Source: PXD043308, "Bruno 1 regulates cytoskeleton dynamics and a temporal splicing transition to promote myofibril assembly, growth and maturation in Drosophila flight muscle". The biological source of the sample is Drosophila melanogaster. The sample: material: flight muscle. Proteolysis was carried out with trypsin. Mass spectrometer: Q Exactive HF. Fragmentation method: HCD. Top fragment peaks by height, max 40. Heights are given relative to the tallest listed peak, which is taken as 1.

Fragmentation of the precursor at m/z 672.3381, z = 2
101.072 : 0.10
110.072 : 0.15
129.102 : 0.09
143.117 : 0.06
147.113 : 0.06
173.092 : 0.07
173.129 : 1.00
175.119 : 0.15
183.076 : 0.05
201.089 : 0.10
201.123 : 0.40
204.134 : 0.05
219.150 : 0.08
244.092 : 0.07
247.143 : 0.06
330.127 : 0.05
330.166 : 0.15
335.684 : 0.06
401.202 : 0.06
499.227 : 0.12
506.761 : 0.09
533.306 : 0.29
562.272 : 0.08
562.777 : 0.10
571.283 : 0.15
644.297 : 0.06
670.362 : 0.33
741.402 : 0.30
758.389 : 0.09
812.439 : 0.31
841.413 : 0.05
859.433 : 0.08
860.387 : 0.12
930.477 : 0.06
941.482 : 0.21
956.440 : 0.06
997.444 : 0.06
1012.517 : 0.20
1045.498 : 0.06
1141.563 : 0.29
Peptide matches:
#1 GLQDATAQQQQR - 90%
Formula: C53H90N20O21
Calculated monoisotopic mass: 1342.6589 Da
Matched intensity: 11%
Bond coverage: 5 of 11
Precursor neutral mass: 1342.662 Da
Order not shown by the fragments: G1-Q3, A7-Q11
Fragment ions: 175.119 -> y1; 758.389 -> y6; 859.433 -> y7; 930.477 -> y8; 1045.498 -> y9; 841.413 -> y7-H2O; 143.117 -> a2; 101.072 -> immonium Q